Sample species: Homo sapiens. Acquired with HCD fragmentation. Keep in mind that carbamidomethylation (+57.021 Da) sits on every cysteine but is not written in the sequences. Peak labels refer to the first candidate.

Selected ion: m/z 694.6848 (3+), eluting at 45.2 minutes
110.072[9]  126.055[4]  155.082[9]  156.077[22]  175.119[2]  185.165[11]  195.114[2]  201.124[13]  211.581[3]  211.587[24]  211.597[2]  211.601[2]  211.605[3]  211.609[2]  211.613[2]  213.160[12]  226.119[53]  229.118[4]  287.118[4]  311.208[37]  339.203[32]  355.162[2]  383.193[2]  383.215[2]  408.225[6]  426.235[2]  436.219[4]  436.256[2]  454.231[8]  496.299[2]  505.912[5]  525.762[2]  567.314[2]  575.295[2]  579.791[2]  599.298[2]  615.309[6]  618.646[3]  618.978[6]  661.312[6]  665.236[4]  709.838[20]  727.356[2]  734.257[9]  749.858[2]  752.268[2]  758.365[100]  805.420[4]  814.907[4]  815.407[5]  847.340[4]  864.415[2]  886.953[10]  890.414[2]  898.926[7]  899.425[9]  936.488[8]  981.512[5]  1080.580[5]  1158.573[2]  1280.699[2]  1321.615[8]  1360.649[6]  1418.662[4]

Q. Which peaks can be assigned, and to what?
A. 156.08 y1, 287.12 y2, 599.30 y5, 727.36 y6, 864.42 y7, 1321.62 y12, 661.31 y12++, 1418.66 y13, 709.84 y13++, 758.37 y14++, 814.91 y15++, 618.65 y18+++, 229.12 b2, 383.19 b4, 454.23 b5, 567.31 b6, 749.86 y14-NH3++, 436.22 b5-H2O, 201.12 a2, 426.24 a5, 155.08 internal PG, 195.11 internal PP, 226.12 internal PGA, 339.20 internal LPGA, 436.26 internal PGAIP, 110.07 immonium H, 618.98 y18+++ 13C, 815.41 y15++ 13C

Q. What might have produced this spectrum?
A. DLPGAIPPPMSAAHQLQAMH [99%]